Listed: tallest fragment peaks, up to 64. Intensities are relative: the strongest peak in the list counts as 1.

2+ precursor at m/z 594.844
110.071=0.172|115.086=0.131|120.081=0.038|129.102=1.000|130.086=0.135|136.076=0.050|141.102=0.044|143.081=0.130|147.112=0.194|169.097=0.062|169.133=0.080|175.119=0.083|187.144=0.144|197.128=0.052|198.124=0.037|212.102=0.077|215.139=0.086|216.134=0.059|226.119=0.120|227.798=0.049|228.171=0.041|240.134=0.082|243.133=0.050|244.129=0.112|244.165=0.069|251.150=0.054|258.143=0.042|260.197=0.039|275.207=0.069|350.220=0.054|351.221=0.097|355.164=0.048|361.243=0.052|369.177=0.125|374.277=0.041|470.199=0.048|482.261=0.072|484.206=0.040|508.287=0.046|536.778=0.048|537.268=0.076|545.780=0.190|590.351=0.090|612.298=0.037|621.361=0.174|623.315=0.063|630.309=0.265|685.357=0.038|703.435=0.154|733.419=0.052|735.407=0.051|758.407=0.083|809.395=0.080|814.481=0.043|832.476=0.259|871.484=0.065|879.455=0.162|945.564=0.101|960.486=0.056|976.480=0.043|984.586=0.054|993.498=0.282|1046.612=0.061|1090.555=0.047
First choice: AATLELSEVKK (0.99)
Mods: none | Theoretical neutral mass: 1187.6762 Da | Matched intensity: 41% | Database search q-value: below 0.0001 | Neutral mass: 1187.673 Da | Order not fixed by the main ion series: S7-E8
Assignments: 115.086 a2+, 129.102 y1-H2O+, 130.086 y1-NH3+, 143.081 b2+, 147.112 y1+, 216.134 a3+, 226.119 b3-H2O+, 244.129 b3+, 275.207 y2+, 374.277 y3+, 590.351 y5+, 703.435 y6+, 832.476 y7+, 945.564 y8+, 1046.612 y9+
Likely co-fragmented peptide: VPNGSNPYTLK, charge 2, m/z 595.31; its peaks: 197.128 b2+, 260.197 y2+, 361.243 y3+, 621.361 y5+, 735.407 y6+, 879.455 y8+, 993.498 y9+, 1090.555 y10+

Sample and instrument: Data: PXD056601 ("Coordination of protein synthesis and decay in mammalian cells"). The sample originates from Mus musculus. FASP digestion (TCEP reduction, iodoacetamide alkylation, trypsin/LysC), C18 StageTip desalting; nanoLC on 50 cm C18 column, 150 min gradient, Orbitrap Exploris 480, data-dependent HCD acquisition, label-free quantification. Protease: trypsin. MS/MS on Orbitrap Exploris 480, fragmentation by HCD.